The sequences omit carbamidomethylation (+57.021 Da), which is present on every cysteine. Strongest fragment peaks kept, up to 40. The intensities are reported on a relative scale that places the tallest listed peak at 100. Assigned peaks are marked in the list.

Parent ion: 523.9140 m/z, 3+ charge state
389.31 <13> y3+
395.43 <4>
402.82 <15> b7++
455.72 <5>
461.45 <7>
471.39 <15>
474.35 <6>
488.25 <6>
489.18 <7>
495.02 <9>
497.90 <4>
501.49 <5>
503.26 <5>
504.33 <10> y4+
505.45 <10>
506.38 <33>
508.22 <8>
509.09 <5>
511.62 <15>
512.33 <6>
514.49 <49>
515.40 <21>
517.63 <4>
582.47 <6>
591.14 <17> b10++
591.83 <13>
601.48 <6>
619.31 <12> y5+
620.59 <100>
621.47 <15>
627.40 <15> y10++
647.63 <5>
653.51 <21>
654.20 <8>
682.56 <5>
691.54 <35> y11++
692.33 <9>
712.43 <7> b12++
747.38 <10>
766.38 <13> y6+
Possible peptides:
#1 STKDKEDFDDIEK: near certain, 99%
PTMs: none; Molecular formula: C66H104N16O28; Calculated mass: 1568.7206 Da; Precursor error: -0.3 ppm; Matched intensity: 24%; Backbone bonds with an ion: 7 of 12; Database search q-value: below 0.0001; Source protein: Integrin alpha second immunoglobulin-like domain-containing protein (A0A8W8M8W7); Location: 1021-1033; Species: Magallana gigas

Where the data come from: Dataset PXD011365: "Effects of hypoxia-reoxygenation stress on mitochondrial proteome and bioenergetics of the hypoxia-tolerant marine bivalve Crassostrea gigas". The sample originates from Magallana gigas. Recorded for this sample: material: gill mitochondria; extract: phosphoprotein-enriched mitochondrial proteins. For digestion, trypsin was used. For these spectra the fragmentation method was CID. Fragment tolerance: 0.5 m/z.